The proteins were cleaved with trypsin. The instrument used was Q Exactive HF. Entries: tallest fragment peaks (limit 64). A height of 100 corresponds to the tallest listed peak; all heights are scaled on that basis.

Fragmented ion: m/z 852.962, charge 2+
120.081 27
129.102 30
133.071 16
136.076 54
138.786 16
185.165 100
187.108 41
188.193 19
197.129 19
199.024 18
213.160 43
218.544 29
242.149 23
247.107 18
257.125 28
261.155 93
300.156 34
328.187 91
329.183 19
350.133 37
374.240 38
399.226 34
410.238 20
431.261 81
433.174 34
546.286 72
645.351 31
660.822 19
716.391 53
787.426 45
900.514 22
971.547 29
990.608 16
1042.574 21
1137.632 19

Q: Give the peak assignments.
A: 261.155 (y3 +GGK), 374.240 (y4 +I), 431.261 (y5 +G), 546.286 (y6 +D), 645.351 (y7 +V), 716.391 (y8 +A), 787.426 (y9 +A), 900.514 (y10 +L), 971.547 (y11 +A), 1042.574 (y12 +A), 213.160 (b2 +VI), 328.187 (b3 +D), 399.226 (b4 +A), 129.102 (y1-H2O), 187.108 (y2-NH3), 185.165 (a2), 242.149 (internal AAV), 300.156 (internal IDA), 350.133 (internal DAY), 136.076 (imm Y)

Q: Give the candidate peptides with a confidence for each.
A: VIDAYTAALAAVDGIGGK [very high]

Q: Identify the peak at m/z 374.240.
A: The ion observed at m/z 374.240 is y4. It represents the last 4 residues (IGGK), charge 1+.